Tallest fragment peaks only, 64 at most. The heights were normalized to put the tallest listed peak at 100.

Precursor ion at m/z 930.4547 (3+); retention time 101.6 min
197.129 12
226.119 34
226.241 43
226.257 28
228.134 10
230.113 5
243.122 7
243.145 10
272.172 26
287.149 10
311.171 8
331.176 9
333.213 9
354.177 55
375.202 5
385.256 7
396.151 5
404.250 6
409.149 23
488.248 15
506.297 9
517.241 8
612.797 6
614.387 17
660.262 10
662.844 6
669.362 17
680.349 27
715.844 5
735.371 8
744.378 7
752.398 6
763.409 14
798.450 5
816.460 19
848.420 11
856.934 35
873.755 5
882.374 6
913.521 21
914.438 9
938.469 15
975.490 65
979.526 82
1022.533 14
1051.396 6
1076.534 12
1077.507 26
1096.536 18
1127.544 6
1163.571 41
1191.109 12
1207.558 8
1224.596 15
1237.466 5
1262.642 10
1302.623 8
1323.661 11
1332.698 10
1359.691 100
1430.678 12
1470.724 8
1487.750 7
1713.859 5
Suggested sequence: NLT(+79.97)PPPTLYPQQPVSTPDNYTIPR - very strong
Modifications: phosphorylation on T3 | Matched intensity: 71% | Backbone bonds with an ion: 13 of 23 | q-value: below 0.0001 | Precursor neutral mass: 2788.342 Da | Order not fixed by the main ion series: N1-L2, P4-L8, P10-Q11, P17-D18, N19-T21, P23-R24
Fragment assignments:
197.129 12 [internal PV]
226.119 34 [internal PQ]
226.241 43 [unassigned]
226.257 28 [unassigned]
228.134 10 [b2+]
230.113 5 [unassigned]
243.122 7 [unassigned]
243.145 10 [unassigned]
272.172 26 [y2+]
287.149 10 [unassigned]
311.171 8 [b3-H3PO4+]
331.176 9 [unassigned]
333.213 9 [unassigned]
354.177 55 [internal PQQ]
375.202 5 [unassigned]
385.256 7 [y3+]
396.151 5 [unassigned]
404.250 6 [unassigned]
409.149 23 [b3+]
488.248 15 [y8++]
506.297 9 [internal PPPTL]
517.241 8 [internal YPQQ]
612.797 6 [unassigned]
614.387 17 [unassigned]
660.262 10 [unassigned]
662.844 6 [unassigned]
669.362 17 [internal PPPTLY]
680.349 27 [y12++]
715.844 5 [unassigned]
735.371 8 [y13-H2O++]
744.378 7 [y13++]
752.398 6 [unassigned]
763.409 14 [y6+]
798.450 5 [unassigned]
816.460 19 [b8-H3PO4+]
848.420 11 [y15-NH3++]
856.934 35 [y15++]
873.755 5 [unassigned]
882.374 6 [unassigned]
913.521 21 [unassigned]
914.438 9 [b8+]
938.469 15 [y16++]
975.490 65 [y8+]
979.526 82 [b9-H3PO4+]
1022.533 14 [unassigned]
1051.396 6 [unassigned]
1076.534 12 [y9+]
1077.507 26 [b9+]
1096.536 18 [unassigned]
1127.544 6 [unassigned]
1163.571 41 [y10+]
1191.109 12 [y21++]
1207.558 8 [unassigned]
1224.596 15 [unassigned]
1237.466 5 [unassigned]
1262.642 10 [y11+]
1302.623 8 [b11+]
1323.661 11 [unassigned]
1332.698 10 [b12-H3PO4+]
1359.691 100 [y12+]
1430.678 12 [b12+]
1470.724 8 [y13-NH3+]
1487.750 7 [y13+]
1713.859 5 [unassigned]

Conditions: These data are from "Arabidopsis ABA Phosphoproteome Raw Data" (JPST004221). Taxonomy: Arabidopsis thaliana. Sample conditions: strain: Col-0; genotype: wild type; material: root; treatment: abscisic acid (ABA); dose: 50 µM; time: 0 min; extract: phosphopeptide enrichment (HAMMOC). Cleaved with trypsin. Instrument and fragmentation method: Q Exactive, HCD.